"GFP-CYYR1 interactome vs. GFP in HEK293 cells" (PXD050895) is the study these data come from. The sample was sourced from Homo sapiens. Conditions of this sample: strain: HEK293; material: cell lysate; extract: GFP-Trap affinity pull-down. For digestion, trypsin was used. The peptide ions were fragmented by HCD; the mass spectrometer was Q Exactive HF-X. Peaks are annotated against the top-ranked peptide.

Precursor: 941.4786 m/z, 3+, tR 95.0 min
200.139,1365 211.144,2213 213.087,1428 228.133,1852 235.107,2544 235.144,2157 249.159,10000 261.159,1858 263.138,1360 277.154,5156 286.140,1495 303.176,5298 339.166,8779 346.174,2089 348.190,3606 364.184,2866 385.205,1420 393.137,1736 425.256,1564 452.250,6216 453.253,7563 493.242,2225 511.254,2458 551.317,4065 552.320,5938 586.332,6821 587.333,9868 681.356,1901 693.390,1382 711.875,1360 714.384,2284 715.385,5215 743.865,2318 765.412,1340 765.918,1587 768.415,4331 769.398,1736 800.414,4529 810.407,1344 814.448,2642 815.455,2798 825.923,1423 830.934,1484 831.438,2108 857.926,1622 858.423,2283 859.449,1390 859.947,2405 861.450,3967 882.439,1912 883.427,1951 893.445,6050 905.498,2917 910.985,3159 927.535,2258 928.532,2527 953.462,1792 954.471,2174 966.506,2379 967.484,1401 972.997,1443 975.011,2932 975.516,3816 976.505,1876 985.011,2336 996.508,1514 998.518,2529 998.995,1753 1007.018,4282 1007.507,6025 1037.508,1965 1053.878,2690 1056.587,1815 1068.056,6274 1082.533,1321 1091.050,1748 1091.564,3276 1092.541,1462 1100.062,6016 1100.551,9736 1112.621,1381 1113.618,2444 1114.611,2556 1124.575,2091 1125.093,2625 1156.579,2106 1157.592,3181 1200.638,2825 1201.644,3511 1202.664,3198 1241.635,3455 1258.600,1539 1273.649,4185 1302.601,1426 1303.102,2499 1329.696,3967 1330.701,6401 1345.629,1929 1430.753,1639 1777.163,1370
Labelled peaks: 249.16 -> a2; 893.45 -> y17^2; 1100.06 -> y20^2; 303.18 -> y3; 277.15 -> b2; 800.41 -> y15^2; 768.42 -> y15-64^2; 1007.02 -> y19^2; 1273.65 -> y23^2; 861.45 -> y17-64^2; 975.52 -> y19-64^2 iso1; 348.19 -> int. ISF; 1241.64 -> y23-64^2; 1091.56 -> b9-17; 975.01 -> y19-64^2; 364.18 -> b3; 998.52 -> y19-17^2; 511.25 -> b4; 743.87 -> y14^2; 858.42 -> y16^2 iso1; 493.24 -> b4-18; 1156.58 -> y21^2; 1124.58 -> y10-18; 346.17 -> b3-18; 1091.05 -> y20-18^2; 857.93 -> y16^2; 286.14 -> int. VAD; 825.92 -> y16-64^2; 711.88 -> y14-64^2; 810.41 -> b6
Possible sequences:
* YISFLWQVADLGSSLNM(ox)PPLRDGAR, probable
Elemental formula: C127H196N34O37S | Mass error: -2.9 ppm | Intensity explained: 33% | Cleavages seen: 10 of 24 | Species: Homo sapiens | Observed mass: 2821.414 Da | Stretches of unproven order: Y1-I2, Q7-V8, G12-D22, G23-R25